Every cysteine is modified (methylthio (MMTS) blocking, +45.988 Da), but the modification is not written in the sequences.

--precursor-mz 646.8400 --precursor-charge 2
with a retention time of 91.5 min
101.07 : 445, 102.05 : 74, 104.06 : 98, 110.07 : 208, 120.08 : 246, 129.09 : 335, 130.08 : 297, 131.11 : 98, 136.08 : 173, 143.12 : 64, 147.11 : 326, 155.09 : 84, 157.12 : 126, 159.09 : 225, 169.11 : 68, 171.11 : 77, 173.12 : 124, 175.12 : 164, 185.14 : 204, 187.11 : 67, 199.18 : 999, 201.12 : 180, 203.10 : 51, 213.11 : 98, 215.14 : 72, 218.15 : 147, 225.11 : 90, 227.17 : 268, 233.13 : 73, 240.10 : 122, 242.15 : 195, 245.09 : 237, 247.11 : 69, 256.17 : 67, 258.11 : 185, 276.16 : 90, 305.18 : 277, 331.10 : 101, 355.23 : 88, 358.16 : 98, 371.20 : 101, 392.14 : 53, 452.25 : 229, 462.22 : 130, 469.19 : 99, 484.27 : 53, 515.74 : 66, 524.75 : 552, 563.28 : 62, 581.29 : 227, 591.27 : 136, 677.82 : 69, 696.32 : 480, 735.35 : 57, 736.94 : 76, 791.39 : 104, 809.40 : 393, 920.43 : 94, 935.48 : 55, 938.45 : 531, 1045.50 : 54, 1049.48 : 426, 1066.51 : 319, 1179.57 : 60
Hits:
#1 LLQEIDEFSAK [99%]
Modifications: none | Mass error: -0.4 ppm | Bonds covered: 10 of 10 | From protein: Thromboxane-A synthase (TBXAS1, A0A8V0YIP2) | Taxon: Gallus gallus | Precursor neutral mass: 1291.665 Da | Order not shown by the fragments: none
Annotated peaks:
101.07 : 445 (Q immonium), 102.05 : 74 (E immonium), 104.06 : 98 (n/a), 110.07 : 208 (n/a), 120.08 : 246 (F immonium), 129.09 : 335 (n/a), 130.08 : 297 (n/a), 131.11 : 98 (n/a), 136.08 : 173 (n/a), 143.12 : 64 (n/a), 147.11 : 326 (y1), 155.09 : 84 (n/a), 157.12 : 126 (n/a), 159.09 : 225 (n/a), 169.11 : 68 (n/a), 171.11 : 77 (n/a), 173.12 : 124 (n/a), 175.12 : 164 (n/a), 185.14 : 204 (n/a), 187.11 : 67 (n/a), 199.18 : 999 (a2), 201.12 : 180 (n/a), 203.10 : 51 (n/a), 213.11 : 98 (n/a), 215.14 : 72 (n/a), 218.15 : 147 (y2), 225.11 : 90 (n/a), 227.17 : 268 (b2), 233.13 : 73 (n/a), 240.10 : 122 (n/a), 242.15 : 195 (n/a), 245.09 : 237 (n/a), 247.11 : 69 (n/a), 256.17 : 67 (n/a), 258.11 : 185 (n/a), 276.16 : 90 (n/a), 305.18 : 277 (y3), 331.10 : 101 (n/a), 355.23 : 88 (b3), 358.16 : 98 (internal EID), 371.20 : 101 (n/a), 392.14 : 53 (internal DEF), 452.25 : 229 (y4), 462.22 : 130 (n/a), 469.19 : 99 (n/a), 484.27 : 53 (b4), 515.74 : 66 (n/a), 524.75 : 552 (y9-H2O²⁺), 563.28 : 62 (y5-H2O), 581.29 : 227 (y5), 591.27 : 136 (n/a), 677.82 : 69 (n/a), 696.32 : 480 (y6), 735.35 : 57 (n/a), 736.94 : 76 (n/a), 791.39 : 104 (y7-H2O), 809.40 : 393 (y7), 920.43 : 94 (y8-H2O), 935.48 : 55 (n/a), 938.45 : 531 (y8), 1045.50 : 54 (n/a), 1049.48 : 426 (y9-NH3), 1066.51 : 319 (y9), 1179.57 : 60 (y10)

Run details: The sample was obtained from Gallus gallus. The study asks how chicken astrovirus infection, linked to white chick syndrome, changes the spleen proteome. Twenty-one-day-old specific-pathogen-free White Leghorn chickens were orally infected with the virus or given PBS, and spleens taken 4 days later were compared by label-free quantitative proteomics and integrated with earlier RNA-seq data. Experimental condition: strain: specific-pathogen-free White Leghorn; material: spleen; time: 4 days post-infection. The enzyme used for digestion was trypsin. The measurements were made on Q Exactive.